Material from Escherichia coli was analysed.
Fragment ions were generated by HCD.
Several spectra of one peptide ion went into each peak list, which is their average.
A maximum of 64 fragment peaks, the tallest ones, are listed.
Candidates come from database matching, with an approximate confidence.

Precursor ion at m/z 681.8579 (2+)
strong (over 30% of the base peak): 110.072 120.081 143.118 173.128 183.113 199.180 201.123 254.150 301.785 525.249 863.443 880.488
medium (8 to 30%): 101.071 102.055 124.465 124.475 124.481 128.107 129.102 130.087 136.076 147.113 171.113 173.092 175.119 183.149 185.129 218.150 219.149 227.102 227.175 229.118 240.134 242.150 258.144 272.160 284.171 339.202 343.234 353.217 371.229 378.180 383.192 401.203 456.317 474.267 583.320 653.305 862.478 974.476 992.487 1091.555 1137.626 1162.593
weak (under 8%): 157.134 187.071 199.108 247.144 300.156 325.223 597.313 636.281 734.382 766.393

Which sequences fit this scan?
{"VTAVEPLQFC[+57.0215]AK": "99%"}

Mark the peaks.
[(101.071, "immonium Q"), (102.055, "immonium E"), (120.081, "immonium F"), (129.102, "y1-H2O+"), (130.087, "y1-NH3+"), (143.118, "int AV-CO"), (147.113, "y1+"), (171.113, "int AV"), (173.092, "int TA"), (173.128, "a2+"), (183.113, "b2-H2O+"), (199.108, "int EP-CO"), (201.123, "b2+"), (218.150, "y2+"), (227.102, "int EP"), (229.118, "int VE"), (242.150, "int LQ"), (254.150, "b3-H2O+"), (272.160, "b3+"), (300.156, "int AVE"), (339.202, "int PLQ"), (343.234, "a4+"), (353.217, "b4-H2O+"), (371.229, "b4+"), (378.180, "y3+"), (401.203, "int TAVE"), (525.249, "y4+"), (636.281, "y5-NH3+"), (653.305, "y5+"), (766.393, "y6+"), (863.443, "y7+"), (974.476, "y8-H2O+"), (992.487, "y8+"), (1091.555, "y9+"), (1162.593, "y10+")]

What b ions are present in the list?
b2, b3 and b4.

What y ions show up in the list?
y1, y2, y3, y4, y5, y6, y7, y8, y9 and y10.